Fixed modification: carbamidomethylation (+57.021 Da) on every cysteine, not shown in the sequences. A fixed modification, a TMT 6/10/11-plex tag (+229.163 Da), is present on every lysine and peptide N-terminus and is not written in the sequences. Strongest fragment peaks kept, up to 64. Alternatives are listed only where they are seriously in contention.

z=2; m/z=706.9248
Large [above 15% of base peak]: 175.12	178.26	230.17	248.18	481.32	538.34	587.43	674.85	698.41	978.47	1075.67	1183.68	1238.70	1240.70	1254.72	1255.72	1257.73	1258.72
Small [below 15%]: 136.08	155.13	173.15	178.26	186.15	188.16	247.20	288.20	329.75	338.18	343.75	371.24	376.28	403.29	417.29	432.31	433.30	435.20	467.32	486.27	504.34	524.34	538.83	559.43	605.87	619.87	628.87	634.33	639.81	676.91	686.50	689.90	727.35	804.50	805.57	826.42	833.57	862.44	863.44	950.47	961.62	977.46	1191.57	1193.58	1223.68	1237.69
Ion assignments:
y1: 175.12
y2: 338.18
y5: 727.35
y6: 826.42
b1: 587.43
b2: 686.50
b3: 833.57
b4: 961.62
b4 2+: 481.32
b5: 1075.67
b5 2+: 538.34
b6 2+: 619.87
y3-NH3: 435.20
a1: 559.43
a3: 805.57
parent-NH3 2+: 698.41
Imm-Y: 136.08
intact tag: 230.17
Suggested sequence: KVFQNYR
Posterior probability: 0.99
Molecular formula: C60[13C]8H107N15[15N]2O15; Calculated monoisotopic mass: 1411.8342 Da; Intensity explained: 31%; Residues whose order the peaks leave open: none

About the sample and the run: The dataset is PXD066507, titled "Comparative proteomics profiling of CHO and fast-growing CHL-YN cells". The sample was obtained from Cricetulus griseus. Sample details: tmt channels: CHO-K1-IgG cells, CHL-YN-IgG cells, lung tissue (triplicates); fraction: 24. Enzyme used for proteolysis: trypsin. The instrument in this experiment was Orbitrap Fusion Lumos; ions were fragmented by HCD.